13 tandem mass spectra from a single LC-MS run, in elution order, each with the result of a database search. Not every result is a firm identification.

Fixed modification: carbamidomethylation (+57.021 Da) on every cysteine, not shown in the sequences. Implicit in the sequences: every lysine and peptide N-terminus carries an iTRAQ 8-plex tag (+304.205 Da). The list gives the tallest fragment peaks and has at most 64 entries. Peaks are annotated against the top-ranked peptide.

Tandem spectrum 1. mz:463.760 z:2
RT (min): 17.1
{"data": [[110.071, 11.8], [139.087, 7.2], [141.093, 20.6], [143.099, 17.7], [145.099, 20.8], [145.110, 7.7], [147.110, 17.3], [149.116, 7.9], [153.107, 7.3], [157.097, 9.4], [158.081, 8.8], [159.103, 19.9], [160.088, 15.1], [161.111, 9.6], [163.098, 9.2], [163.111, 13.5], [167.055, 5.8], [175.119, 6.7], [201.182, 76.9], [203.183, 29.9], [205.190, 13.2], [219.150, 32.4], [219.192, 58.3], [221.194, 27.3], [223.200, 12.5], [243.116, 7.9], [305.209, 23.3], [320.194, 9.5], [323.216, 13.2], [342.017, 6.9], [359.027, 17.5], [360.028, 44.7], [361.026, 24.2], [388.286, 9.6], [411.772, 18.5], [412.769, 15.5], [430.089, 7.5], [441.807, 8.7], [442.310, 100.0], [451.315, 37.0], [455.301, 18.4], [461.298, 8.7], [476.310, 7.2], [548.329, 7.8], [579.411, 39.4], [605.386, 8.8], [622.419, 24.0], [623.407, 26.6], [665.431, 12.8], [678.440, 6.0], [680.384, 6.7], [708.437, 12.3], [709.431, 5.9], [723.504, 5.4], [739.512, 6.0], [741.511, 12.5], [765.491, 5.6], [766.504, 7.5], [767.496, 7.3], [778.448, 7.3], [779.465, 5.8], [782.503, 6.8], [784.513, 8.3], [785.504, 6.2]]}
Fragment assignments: nothing assigned
Proposed peptides: no confident match

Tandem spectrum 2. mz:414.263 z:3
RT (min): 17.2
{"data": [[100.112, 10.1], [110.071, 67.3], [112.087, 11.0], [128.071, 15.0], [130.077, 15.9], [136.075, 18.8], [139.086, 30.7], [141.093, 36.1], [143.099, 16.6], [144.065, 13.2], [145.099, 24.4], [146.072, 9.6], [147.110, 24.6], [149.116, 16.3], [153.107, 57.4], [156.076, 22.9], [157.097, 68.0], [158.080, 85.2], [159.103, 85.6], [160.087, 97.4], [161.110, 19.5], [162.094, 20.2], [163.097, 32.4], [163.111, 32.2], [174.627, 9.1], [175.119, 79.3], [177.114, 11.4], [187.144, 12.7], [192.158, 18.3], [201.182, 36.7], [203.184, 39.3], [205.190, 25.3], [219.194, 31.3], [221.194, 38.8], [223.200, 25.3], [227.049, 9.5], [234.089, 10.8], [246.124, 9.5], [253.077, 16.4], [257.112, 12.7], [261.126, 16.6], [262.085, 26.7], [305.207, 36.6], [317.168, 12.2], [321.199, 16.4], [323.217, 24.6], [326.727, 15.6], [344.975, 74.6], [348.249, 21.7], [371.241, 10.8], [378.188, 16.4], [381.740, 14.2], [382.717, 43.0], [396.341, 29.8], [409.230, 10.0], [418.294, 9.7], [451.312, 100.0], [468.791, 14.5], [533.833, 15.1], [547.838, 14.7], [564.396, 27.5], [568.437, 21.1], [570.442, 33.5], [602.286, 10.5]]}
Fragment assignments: nothing assigned
Proposed peptides: no confident match

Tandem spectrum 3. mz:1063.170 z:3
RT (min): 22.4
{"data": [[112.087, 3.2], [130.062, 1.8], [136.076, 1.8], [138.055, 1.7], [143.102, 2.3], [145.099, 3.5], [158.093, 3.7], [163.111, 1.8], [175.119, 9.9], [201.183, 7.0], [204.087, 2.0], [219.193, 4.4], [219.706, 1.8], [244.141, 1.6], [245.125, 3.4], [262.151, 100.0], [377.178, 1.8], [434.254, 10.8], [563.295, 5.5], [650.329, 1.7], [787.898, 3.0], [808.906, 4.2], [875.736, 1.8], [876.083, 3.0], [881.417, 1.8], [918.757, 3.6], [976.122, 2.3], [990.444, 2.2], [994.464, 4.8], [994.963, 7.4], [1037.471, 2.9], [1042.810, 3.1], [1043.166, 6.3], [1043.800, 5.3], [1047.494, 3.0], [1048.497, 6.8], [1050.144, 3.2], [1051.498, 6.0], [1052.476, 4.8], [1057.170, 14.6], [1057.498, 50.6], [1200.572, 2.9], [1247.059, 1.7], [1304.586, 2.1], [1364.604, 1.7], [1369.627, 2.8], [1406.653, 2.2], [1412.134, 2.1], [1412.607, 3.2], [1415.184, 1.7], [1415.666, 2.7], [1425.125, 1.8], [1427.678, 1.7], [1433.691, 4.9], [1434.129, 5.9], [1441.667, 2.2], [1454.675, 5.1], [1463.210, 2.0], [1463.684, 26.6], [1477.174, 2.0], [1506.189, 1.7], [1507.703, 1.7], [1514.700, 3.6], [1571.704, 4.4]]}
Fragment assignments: 175.119 = y(1), 262.151 = y(2), 377.178 = y(3), 1571.704 = y(15), 994.464 = y(18)²⁺, 875.736 = y(24)³⁺, 918.757 = y(25)³⁺, 434.254 = b(1), 563.295 = b(2), 650.329 = b(3), 881.417 = b(6), 1200.572 = b(8), 808.906 = b(11)²⁺, 1463.684 = b(24)²⁺, 158.093 = y(1)-NH3, 244.141 = y(2)-H2O, 245.125 = y(2)-NH3, 1304.586 = y(24)-NH3²⁺, 1454.675 = b(24)-H2O²⁺, 1057.170 = parent-H2O³⁺, 1057.498 = parent-NH3³⁺, 112.087 = imm R-NH3, 136.076 = imm Y, 994.963 = y(18)²⁺ isotope
Proposed peptides: {"EESSSGYRPYRPTSGGSSTQYTQDSR": 0.90}

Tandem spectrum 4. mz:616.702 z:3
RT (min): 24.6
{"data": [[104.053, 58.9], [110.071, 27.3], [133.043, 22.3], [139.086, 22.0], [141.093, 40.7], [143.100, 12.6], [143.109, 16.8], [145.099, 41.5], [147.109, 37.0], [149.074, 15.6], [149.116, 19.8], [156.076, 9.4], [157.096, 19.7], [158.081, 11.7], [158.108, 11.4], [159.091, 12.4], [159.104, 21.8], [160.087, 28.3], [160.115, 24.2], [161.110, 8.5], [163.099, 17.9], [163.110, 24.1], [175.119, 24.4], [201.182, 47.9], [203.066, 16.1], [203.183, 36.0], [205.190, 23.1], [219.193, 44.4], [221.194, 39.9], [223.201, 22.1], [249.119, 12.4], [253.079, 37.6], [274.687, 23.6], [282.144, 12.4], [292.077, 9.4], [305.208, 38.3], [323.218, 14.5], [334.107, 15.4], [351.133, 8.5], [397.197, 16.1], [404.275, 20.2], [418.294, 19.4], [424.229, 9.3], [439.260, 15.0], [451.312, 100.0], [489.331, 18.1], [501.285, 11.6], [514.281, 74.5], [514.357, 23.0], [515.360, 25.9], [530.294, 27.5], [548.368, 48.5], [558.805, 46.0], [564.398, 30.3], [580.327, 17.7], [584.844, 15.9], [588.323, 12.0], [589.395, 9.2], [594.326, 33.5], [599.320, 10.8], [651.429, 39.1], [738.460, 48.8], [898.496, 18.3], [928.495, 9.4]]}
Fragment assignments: 451.312 = y(1), 548.368 = y(2), 274.687 = y(2)²⁺, 530.294 = b(8)²⁺, 558.805 = b(9)²⁺, 594.326 = b(10)²⁺
Proposed peptides: {"RQVAGAGDGALPK": 0.55}

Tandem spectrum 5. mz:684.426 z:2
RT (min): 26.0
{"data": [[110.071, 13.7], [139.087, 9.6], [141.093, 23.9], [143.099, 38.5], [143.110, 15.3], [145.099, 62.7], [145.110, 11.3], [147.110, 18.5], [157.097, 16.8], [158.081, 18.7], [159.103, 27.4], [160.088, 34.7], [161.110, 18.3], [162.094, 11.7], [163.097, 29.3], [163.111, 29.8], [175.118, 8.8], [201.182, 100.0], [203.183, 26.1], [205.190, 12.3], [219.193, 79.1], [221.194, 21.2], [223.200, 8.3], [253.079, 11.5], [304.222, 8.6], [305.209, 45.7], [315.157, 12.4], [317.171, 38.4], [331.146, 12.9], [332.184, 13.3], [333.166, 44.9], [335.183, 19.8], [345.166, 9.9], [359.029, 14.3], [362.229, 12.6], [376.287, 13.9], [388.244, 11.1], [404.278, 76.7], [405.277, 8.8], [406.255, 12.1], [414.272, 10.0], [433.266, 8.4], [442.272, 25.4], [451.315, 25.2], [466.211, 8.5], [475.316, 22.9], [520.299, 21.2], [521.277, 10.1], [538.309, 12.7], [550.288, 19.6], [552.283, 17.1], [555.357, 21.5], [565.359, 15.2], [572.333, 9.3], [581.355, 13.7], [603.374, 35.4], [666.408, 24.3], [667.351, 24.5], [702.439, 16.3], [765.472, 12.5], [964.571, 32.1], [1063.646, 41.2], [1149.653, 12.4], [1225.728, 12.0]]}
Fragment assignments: 451.315 = y(1), 565.359 = y(3), 666.408 = y(4), 765.472 = y(5), 964.571 = y(7), 404.278 = b(1), 475.316 = b(2), 603.374 = b(3), 702.439 = b(4), 376.287 = a(1), 305.209 = cleaved tag
Proposed peptides: {"VAQVTGGK": 0.85}

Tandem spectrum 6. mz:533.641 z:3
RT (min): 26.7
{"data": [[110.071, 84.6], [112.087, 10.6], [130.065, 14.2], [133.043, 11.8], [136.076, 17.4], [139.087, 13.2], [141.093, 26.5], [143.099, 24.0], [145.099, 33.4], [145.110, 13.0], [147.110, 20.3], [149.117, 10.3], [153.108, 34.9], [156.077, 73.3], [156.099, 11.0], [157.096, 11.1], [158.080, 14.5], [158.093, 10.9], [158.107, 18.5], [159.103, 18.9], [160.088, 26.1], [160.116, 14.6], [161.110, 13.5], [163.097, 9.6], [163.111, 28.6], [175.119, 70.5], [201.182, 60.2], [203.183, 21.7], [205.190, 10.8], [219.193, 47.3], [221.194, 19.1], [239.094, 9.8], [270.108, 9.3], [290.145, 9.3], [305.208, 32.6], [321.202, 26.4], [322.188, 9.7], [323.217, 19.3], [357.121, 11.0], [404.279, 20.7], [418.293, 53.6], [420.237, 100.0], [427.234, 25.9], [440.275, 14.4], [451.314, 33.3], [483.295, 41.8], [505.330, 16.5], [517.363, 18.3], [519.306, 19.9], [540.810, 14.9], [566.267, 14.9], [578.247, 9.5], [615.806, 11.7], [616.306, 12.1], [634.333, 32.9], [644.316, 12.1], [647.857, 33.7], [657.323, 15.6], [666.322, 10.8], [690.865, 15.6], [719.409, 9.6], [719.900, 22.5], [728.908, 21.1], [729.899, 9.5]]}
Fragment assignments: 175.119 = y(1), 483.295 = y(5)²⁺, 540.810 = y(6)²⁺, 404.279 = b(1), 519.306 = b(2), 634.333 = b(3), 158.093 = y(1)-NH3, 112.087 = imm R-NH3, 133.043 = imm C(cam)
Proposed peptides: {"VDDVVCKR": 0.40}

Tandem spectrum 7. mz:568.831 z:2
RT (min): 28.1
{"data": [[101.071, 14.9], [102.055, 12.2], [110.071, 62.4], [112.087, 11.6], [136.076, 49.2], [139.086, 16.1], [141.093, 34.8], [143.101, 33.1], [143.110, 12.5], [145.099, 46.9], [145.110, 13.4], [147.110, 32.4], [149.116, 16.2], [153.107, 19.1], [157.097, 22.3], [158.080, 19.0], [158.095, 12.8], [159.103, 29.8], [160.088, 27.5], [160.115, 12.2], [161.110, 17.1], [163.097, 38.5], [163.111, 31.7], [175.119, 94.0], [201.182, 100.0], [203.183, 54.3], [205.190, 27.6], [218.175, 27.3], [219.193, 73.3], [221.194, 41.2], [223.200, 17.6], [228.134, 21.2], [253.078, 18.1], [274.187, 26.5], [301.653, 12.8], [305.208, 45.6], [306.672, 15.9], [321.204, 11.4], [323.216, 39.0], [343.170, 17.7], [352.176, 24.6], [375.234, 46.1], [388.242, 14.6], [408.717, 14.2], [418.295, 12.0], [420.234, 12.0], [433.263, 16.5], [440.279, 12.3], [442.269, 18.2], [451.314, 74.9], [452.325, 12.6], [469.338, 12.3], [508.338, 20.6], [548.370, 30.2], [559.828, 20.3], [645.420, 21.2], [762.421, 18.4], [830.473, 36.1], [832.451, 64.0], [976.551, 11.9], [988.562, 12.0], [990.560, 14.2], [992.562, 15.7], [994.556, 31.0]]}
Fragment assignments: nothing assigned
Proposed peptides: no peptide assigned

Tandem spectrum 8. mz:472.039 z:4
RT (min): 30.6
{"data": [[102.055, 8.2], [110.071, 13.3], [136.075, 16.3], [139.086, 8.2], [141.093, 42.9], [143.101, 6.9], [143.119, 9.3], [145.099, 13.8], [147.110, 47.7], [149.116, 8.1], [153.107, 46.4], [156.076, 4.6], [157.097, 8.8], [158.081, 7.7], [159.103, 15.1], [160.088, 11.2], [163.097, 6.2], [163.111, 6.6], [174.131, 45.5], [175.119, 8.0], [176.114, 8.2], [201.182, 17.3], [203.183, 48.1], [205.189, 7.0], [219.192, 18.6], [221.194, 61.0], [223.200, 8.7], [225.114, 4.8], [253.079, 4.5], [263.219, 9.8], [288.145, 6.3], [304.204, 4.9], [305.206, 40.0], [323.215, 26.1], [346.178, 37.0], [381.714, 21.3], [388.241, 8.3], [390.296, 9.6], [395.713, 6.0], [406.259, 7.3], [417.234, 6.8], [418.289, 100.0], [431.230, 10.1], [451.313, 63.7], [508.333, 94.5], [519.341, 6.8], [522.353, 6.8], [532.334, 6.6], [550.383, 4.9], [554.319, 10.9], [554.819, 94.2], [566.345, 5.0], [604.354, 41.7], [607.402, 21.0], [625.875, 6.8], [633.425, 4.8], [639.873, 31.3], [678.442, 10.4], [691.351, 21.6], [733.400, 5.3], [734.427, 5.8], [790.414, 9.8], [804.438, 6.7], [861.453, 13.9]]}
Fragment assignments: nothing assigned
Proposed peptides: not identified

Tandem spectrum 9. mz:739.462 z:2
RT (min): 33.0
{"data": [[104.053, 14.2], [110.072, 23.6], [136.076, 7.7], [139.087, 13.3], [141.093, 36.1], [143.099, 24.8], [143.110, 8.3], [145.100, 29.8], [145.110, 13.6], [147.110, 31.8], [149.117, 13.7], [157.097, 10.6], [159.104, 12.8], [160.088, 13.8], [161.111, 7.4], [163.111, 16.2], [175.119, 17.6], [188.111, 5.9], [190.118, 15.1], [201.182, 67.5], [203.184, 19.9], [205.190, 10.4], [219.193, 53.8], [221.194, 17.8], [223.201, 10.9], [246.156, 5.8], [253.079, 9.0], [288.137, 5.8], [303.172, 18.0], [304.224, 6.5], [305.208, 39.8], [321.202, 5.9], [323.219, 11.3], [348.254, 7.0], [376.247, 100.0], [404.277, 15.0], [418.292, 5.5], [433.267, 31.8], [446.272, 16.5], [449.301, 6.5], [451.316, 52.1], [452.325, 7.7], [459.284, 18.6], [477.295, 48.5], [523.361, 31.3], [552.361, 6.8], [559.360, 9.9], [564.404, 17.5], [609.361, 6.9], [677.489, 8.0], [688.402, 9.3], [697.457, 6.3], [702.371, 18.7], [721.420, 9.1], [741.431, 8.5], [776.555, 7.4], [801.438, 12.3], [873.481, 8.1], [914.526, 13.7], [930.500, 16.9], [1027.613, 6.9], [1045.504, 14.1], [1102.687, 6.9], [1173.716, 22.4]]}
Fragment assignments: 451.316 = y(1), 564.404 = y(2), 677.489 = y(3), 776.555 = y(4), 1102.687 = y(8), 376.247 = b(1), 433.267 = b(2), 702.371 = b(5), 801.438 = b(6), 914.526 = b(7), 1027.613 = b(8), 348.254 = a(1)
Proposed peptides: {"AGPGDVIIK": 0.85}

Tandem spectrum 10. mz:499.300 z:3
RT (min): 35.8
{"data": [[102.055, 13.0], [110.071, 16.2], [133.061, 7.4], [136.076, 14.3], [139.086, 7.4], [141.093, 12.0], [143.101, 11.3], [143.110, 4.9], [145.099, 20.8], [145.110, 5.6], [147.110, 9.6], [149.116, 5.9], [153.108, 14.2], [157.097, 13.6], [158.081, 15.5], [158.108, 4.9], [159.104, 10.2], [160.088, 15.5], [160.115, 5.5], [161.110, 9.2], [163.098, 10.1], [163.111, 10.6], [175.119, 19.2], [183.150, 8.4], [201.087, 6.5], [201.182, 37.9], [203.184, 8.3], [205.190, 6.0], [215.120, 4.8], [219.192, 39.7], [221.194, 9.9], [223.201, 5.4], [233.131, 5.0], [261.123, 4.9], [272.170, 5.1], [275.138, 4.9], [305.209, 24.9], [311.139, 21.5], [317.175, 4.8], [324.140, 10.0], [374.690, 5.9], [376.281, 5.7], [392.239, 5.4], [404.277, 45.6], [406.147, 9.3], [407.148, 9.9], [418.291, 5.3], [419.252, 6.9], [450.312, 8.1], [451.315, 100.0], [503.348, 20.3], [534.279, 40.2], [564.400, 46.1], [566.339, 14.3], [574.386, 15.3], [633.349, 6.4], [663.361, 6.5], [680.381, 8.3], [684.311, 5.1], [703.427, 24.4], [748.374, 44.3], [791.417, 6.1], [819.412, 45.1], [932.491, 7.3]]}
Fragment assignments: 451.315 = y(1), 564.400 = y(2), 419.252 = b(1), 534.279 = b(2), 633.349 = b(3), 748.374 = b(4), 819.412 = b(5), 932.491 = b(6), 791.417 = a(5), 305.209 = cleaved tag
Proposed peptides: {"NDVDAILK": 0.98}

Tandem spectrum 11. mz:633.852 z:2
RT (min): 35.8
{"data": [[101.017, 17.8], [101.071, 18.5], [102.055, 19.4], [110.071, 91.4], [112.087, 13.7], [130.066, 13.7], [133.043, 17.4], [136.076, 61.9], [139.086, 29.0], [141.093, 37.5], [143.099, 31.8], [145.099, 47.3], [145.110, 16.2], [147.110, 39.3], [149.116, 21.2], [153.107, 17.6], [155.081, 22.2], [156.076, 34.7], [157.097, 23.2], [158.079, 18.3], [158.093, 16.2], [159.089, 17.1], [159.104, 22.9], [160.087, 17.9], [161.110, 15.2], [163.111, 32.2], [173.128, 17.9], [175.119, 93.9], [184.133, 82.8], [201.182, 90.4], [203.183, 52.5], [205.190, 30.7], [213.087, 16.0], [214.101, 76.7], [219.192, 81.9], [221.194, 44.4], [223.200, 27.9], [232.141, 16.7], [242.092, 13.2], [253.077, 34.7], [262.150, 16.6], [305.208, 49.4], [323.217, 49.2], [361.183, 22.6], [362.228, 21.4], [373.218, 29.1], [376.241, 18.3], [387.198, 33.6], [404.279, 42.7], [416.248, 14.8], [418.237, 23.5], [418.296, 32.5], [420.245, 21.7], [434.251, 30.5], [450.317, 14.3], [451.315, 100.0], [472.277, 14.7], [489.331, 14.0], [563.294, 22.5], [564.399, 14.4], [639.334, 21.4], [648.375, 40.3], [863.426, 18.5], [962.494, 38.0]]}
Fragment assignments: nothing assigned
Proposed peptides: no peptide assigned

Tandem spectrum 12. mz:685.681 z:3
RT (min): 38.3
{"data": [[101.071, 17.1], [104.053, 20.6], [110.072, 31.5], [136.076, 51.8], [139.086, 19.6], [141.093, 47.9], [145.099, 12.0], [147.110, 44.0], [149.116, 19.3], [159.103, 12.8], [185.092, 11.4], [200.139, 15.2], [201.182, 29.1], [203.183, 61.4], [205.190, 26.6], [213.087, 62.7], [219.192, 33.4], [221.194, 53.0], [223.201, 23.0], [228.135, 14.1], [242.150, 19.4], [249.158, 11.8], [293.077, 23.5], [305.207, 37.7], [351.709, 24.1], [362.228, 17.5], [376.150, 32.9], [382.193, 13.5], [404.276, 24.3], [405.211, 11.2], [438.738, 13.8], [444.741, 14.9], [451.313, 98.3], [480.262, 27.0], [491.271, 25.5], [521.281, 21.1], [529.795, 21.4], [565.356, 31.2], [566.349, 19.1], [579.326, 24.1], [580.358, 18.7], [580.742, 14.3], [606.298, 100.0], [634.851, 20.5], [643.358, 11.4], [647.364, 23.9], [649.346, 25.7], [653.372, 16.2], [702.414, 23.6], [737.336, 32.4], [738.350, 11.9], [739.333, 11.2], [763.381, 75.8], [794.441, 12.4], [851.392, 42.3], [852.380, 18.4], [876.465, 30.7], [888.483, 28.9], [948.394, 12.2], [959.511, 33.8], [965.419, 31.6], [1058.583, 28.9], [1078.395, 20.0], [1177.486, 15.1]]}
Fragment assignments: 451.313 = y(1), 580.358 = y(2), 404.276 = b(1), 647.364 = b(3), 794.441 = b(4), 101.071 = imm Q, 104.053 = imm M
Proposed peptides: {"VNEFGFSQDM(ox)EK": 0.45}

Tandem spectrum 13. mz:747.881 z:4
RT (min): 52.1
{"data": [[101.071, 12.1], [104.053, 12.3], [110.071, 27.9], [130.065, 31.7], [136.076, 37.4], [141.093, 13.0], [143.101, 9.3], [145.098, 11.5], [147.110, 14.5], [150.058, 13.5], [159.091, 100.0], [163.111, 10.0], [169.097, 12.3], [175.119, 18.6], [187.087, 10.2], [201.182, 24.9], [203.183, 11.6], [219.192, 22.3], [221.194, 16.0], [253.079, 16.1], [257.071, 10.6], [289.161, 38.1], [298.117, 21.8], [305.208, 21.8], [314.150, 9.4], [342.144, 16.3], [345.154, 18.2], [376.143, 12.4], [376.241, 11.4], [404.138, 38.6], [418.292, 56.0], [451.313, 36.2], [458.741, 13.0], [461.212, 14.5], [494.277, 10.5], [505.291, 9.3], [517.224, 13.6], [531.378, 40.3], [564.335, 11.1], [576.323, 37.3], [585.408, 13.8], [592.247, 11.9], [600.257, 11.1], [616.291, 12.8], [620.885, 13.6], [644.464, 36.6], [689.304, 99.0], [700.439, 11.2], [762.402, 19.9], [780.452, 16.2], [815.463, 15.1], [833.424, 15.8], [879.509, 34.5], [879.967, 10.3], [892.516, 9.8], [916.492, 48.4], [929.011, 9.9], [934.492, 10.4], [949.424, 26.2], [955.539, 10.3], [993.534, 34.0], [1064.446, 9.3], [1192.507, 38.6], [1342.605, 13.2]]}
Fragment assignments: 175.119 = y(1), 289.161 = y(2), 461.212 = y(4), 592.247 = y(5), 689.304 = y(6), 345.154 = y(6)²⁺, 616.291 = y(10)²⁺, 418.292 = b(1), 531.378 = b(2), 644.464 = b(3), 929.011 = b(14)²⁺, 993.534 = b(15)²⁺, 101.071 = imm Q, 104.053 = imm M, 159.091 = imm W
Proposed peptides: {"LLLPVVCNDRDASVEWQPMGDNR": 0.98}

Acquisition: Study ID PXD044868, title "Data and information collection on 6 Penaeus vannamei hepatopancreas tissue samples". Sample from Penaeus vannamei. Recorded for this sample: material: hepatopancreas; treatment: white spot syndrome virus infection; time: 12 h post infection. Proteins were digested with trypsin. Spectrometer: Q Exactive HF.